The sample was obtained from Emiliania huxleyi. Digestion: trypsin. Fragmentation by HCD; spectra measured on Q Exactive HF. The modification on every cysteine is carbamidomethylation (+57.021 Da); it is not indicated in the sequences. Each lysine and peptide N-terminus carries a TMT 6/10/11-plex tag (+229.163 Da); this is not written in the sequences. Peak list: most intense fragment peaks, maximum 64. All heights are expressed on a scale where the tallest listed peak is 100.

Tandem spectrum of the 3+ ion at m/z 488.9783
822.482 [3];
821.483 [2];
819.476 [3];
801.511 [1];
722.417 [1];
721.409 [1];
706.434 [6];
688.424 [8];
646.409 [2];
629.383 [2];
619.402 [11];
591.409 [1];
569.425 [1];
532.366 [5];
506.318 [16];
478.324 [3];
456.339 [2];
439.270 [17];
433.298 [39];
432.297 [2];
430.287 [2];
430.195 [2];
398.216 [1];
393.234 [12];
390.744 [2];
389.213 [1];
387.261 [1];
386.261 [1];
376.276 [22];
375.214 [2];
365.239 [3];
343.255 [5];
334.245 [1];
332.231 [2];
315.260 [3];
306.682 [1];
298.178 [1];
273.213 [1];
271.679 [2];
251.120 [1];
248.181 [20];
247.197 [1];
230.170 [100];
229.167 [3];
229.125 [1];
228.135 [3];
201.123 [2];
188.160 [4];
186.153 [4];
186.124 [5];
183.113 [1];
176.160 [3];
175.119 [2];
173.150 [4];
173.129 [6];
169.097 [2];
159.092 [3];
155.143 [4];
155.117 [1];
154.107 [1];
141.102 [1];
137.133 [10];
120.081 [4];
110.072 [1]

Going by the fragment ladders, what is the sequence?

The precursor m/z of 488.9783 at charge 3+ translates to a neutral mass of 1463.913 Da.

From the C-terminus, the y series, with water plus one proton (19.018) as its origin:
y1 376.276: +357.258 = K(+229.16)
y2 433.298: +57.022 = G
y3 532.366: +99.068 = V
y4 646.409: +114.043 = N
MH+ - last y ion: 818.51 = residues not identified by this step

For the b series, read from the N-terminus and start from a proton (1.007):
b1 393.234: +392.227 = Y with the terminal +229.16
b2 506.318: +113.084 = L/I
b3 619.402: +113.084 = L/I
b4 706.434: +87.032 = S

Given the precursor mass, the b ion at 706.434 and the y ion at 646.409 break bonds that are 113.08 apart: L/I

The spectrum is assigned to YLLSLNVGK, calculated mass 1463.912 Da. Note that the steps do not separate L from I.

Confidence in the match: 99%
Peak identities:
230.170: tag ion
365.239: a1
376.276: y1
393.234: b1
433.298: y2
478.324: a2
506.318: b2
532.366: y3
591.409: a3
619.402: b3
629.383: y4-NH3
646.409: y4
688.424: b4-H2O
706.434: b4
801.511: b5-H2O